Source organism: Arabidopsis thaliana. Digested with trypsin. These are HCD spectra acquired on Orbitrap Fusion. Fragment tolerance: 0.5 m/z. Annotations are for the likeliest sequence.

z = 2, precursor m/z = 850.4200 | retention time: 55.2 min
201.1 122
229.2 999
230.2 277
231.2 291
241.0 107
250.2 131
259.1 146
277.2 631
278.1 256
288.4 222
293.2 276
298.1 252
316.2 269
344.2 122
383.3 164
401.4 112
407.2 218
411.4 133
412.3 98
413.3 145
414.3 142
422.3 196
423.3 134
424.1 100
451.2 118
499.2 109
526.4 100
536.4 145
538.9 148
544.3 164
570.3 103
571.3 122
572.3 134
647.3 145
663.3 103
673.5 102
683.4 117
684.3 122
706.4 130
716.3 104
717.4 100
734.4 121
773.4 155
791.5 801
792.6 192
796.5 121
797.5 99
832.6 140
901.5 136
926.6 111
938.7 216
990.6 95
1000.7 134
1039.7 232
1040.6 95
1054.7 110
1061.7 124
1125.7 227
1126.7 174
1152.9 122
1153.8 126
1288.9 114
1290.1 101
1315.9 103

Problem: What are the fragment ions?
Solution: 229.2 (y2+) | 298.1 (y3-H2O+) | 316.2 (y3+) | 413.3 (y4+) | 570.3 (b5+) | 647.3 (y6+) | 683.4 (b6+) | 796.5 (b7+)

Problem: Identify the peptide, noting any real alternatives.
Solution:
* AVHDM[Oxidation]IIEAGAYPSPL (confident, 99%)

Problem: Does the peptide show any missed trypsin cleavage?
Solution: None were missed.